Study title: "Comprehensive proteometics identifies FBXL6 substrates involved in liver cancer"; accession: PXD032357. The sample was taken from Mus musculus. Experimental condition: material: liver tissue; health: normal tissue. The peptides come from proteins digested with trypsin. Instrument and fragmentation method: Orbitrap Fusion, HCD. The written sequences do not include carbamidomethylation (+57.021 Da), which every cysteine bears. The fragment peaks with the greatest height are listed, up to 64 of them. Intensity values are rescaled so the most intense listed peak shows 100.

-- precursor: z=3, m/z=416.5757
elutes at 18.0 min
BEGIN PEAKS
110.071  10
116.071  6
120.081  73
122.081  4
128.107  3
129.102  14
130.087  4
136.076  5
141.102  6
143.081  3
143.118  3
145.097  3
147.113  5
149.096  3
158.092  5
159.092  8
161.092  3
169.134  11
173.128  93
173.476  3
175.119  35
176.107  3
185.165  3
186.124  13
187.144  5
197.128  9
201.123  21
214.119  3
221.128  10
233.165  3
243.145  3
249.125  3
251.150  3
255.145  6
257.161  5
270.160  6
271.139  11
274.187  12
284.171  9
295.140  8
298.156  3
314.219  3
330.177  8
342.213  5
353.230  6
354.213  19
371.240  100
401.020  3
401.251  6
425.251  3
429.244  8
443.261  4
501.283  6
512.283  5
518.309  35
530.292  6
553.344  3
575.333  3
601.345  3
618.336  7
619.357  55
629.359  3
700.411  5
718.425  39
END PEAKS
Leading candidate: SLSK(+114.04)VTFPVR [0.99]
Mods: a diglycine remnant of ubiquitin on K4 | Elemental formula: C56H94N16O16 | Error: +1.5 ppm | Backbone bonds with an ion: 7 of 9 | Neutral mass: 1246.705 Da | Peptide ends: one end was not made by the enzyme
Assignments:
BEGIN PEAKS
110.071  10 <unassigned>
116.071  6 <unassigned>
120.081  73 <imm(F)>
122.081  4 <unassigned>
128.107  3 <unassigned>
129.102  14 <unassigned>
130.087  4 <unassigned>
136.076  5 <unassigned>
141.102  6 <unassigned>
143.081  3 <unassigned>
143.118  3 <unassigned>
145.097  3 <unassigned>
147.113  5 <unassigned>
149.096  3 <unassigned>
158.092  5 <y1-NH3+>
159.092  8 <unassigned>
161.092  3 <unassigned>
169.134  11 <int(PV-CO)>
173.128  93 <a2+>
173.476  3 <unassigned>
175.119  35 <y1+>
176.107  3 <unassigned>
185.165  3 <unassigned>
186.124  13 <y3++>
187.144  5 <unassigned>
197.128  9 <int(PV)>
201.123  21 <b2+>
214.119  3 <unassigned>
221.128  10 <int(TF-CO)>
233.165  3 <unassigned>
243.145  3 <unassigned>
249.125  3 <int(TF)>
251.150  3 <unassigned>
255.145  6 <unassigned>
257.161  5 <y2-NH3+>
270.160  6 <unassigned>
271.139  11 <unassigned>
274.187  12 <y2+>
284.171  9 <unassigned>
295.140  8 <unassigned>
298.156  3 <unassigned>
314.219  3 <int(K(+114.04)V-CO)>
330.177  8 <int(SK(+114.04))>
342.213  5 <int(K(+114.04)V)>
353.230  6 <y3-H2O+>
354.213  19 <y3-NH3+>
371.240  100 <y3+>
401.020  3 <unassigned>
401.251  6 <unassigned>
425.251  3 <int(LSK(+114.04)-H2O)>
429.244  8 <int(SK(+114.04)V)>
443.261  4 <int(LSK(+114.04))>
501.283  6 <y4-NH3+>
512.283  5 <b4-H2O+>
518.309  35 <y4+>
530.292  6 <b4+>
553.344  3 <unassigned>
575.333  3 <unassigned>
601.345  3 <y5-H2O+>
618.336  7 <unassigned>
619.357  55 <y5+>
629.359  3 <b5+>
700.411  5 <y6-H2O+>
718.425  39 <y6+>
END PEAKS